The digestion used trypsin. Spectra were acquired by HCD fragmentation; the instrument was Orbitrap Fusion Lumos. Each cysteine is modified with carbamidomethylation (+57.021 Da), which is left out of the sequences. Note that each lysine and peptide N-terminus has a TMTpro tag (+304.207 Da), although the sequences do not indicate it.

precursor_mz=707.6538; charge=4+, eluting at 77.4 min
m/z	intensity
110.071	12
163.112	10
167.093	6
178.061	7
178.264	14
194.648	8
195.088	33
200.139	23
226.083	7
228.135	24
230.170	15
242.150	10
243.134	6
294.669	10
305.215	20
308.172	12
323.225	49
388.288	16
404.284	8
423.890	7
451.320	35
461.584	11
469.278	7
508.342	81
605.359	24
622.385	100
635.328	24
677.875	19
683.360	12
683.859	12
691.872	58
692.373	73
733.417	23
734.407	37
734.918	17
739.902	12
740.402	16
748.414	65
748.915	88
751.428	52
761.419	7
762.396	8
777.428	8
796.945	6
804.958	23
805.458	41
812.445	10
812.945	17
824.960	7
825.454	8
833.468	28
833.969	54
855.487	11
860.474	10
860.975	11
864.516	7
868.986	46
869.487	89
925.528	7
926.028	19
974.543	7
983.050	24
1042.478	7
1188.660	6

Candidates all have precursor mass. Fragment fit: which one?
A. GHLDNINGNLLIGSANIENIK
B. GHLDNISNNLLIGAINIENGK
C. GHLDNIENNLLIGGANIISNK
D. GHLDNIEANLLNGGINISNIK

B, GHLDNISNNLLIGAINIENGK.

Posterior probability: 99%
Assigned peaks:
ion	m/z
y1	451.320
y2	508.342
y3	622.385
y4	751.428
y5	864.516
b9^2	635.328
b10^2	691.872
b11^2	748.414
b12^2	804.958
b13^2	833.468
b14^2	868.986
b15^2	925.528
y3-17	605.359
y4-18	733.417
y4-17	734.407
b10-17^2	683.360
b11-17^2	739.902
b13-17^2	824.960
b14-17^2	860.474
internal NI-28	200.139
internal NI	228.135
internal IGA	242.150
internal IE	243.134
immonium H	110.071
intact tag	305.215
b10-17^2+i	683.859
b10^2+i	692.373
b11-17^2+i	740.402
b11^2+i	748.915
b12^2+i	805.458
b13^2+i	833.969
b14-17^2+i	860.975
b14^2+i	869.487